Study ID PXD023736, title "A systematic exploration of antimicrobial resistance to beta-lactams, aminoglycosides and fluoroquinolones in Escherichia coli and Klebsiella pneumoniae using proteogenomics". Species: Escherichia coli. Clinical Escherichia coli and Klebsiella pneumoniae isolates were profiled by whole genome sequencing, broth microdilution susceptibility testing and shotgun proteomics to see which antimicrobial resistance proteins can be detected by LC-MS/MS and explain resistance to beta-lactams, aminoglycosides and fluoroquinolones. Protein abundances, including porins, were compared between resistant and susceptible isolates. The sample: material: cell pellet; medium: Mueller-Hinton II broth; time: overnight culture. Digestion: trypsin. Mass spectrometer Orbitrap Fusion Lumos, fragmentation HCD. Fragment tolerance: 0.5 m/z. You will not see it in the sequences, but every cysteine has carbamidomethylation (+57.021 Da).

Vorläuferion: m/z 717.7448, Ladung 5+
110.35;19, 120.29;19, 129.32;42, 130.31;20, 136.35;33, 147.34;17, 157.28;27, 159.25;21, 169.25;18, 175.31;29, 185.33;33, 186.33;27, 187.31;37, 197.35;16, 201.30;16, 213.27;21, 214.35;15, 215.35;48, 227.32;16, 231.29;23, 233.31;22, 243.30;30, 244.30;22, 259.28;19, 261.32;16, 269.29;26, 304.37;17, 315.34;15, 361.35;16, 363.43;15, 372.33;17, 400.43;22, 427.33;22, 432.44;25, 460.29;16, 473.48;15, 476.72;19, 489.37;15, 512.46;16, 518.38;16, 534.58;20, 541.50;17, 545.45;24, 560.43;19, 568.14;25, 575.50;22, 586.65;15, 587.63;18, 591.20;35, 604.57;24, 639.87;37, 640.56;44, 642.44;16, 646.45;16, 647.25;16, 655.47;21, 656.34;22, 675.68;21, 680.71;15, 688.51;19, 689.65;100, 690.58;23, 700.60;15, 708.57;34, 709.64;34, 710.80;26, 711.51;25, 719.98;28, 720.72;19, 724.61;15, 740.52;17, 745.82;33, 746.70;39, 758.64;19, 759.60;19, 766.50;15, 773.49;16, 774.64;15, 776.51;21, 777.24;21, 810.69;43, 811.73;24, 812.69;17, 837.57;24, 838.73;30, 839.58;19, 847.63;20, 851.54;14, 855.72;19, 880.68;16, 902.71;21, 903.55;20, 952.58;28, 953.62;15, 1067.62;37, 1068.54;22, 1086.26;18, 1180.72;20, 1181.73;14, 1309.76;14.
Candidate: DKHMTADAAAHEVIEGQASALEELDDEYLKER
Match confidence: very high
Other candidates: n/a
Chemical formula: C151H238N42O57S; Calculated monoisotopic mass: 3583.6737 Da; Precursor mass error: +3.9 ppm; Matched intensity: 33%; Protein: Phosphoenolpyruvate-protein phosphotransferase (ptsI, P08839); Location: 95-126; Measured neutral mass: 3583.688 Da; Order taken from the database: D1-M4, T5-D7, A8-H11, Q17-A18, S19-E22
Peak labels: 689.65 (b13^2), 810.69 (b15^2), 639.87 (b12^2), 1067.62 (y8), 591.20 (y9^2), 708.57 (y5), 136.35 (Imm-Y), 745.82 (b14^2), 838.73 (b16^2), 175.31 (y1), 952.58 (y7), 432.44 (y3), 837.57 (y6), 545.45 (y4), 575.50 (b11^2), 400.43 (b7^2), 1068.54 (y8+i), 656.34 (y17^3 or a6), 534.58 (y8^2), 1180.72 (y9), 110.35 (Imm-H), 855.72 (y14^2), 304.37 (y2), 512.46 (b4), 953.62 (y7+i), 1309.76 (y10), 1181.73 (y9+i)